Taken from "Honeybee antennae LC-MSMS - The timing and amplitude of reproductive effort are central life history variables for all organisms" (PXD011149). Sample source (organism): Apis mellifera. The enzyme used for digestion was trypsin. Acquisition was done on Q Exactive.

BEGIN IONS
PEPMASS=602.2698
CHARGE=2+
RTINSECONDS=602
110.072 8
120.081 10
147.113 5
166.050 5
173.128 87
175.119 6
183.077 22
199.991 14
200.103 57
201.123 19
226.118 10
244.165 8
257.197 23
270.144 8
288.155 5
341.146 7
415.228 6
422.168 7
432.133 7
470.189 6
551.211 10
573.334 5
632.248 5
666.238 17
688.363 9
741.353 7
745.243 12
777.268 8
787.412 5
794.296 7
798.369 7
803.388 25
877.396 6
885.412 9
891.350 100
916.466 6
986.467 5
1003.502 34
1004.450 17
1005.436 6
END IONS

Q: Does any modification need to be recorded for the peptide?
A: Yes, modified as follows: carbamidomethylation on C8.

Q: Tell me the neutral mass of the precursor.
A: With 1.00728 as the proton mass, (m/z − 1.00728) × 2 = 1202.525 Da.

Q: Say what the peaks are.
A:
y1+	147.113
y3+	422.168
y4+	551.211
y5+	666.238
y6+	794.296
y7+	891.350
b2+	200.103
y6-NH3+	777.268
b2-NH3+	183.077
internal PQ	226.118
internal PQD	341.146
internal PQDE	470.189
internal PQDEC(+57.02)D	745.243

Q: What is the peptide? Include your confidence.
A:
- AQLPQDEC(+57.02)DK	99%

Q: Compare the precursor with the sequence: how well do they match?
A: Theoretical m/z 602.2692; mass error +1.1 ppm.